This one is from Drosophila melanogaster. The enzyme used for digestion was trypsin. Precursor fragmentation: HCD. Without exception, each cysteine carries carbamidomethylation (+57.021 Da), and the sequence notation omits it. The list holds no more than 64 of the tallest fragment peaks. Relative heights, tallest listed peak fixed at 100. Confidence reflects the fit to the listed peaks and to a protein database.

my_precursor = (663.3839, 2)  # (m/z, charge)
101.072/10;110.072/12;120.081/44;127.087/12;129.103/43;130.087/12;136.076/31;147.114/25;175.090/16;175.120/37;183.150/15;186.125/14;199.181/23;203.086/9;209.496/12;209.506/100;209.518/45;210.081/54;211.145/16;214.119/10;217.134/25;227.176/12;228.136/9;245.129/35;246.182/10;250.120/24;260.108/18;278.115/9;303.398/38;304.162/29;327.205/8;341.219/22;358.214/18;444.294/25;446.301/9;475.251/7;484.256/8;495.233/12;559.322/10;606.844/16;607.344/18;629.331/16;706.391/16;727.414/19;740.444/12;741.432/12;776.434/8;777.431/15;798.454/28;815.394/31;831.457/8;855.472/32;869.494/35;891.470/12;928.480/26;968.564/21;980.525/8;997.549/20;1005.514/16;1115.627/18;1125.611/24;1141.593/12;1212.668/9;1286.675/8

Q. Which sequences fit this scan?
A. IPFINSAHSLVK
P(correct): 0.99

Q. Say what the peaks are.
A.
y1+	147.114
y2+	246.182
y4+	446.301
y7+	741.432
y8+	855.472
y9+	968.564
y10+	1115.627
y11++	606.844
b2+	211.145
b3+	358.214
b9++	484.256
y1-H2O+	129.103
y1-NH3+	130.087
b9-H2O++	475.251
a2+	183.150
immonium H	110.072
immonium F	120.081
y11++ isotope	607.344
Looks chimeric with: AMGAQAAYIYIR [z=2] - y1+ 175.120, b2+ 203.086, b3+ 260.108, y5+ 727.414, y6+ 798.454, y7+ 869.494, y8+ 997.549, y10+ 1125.611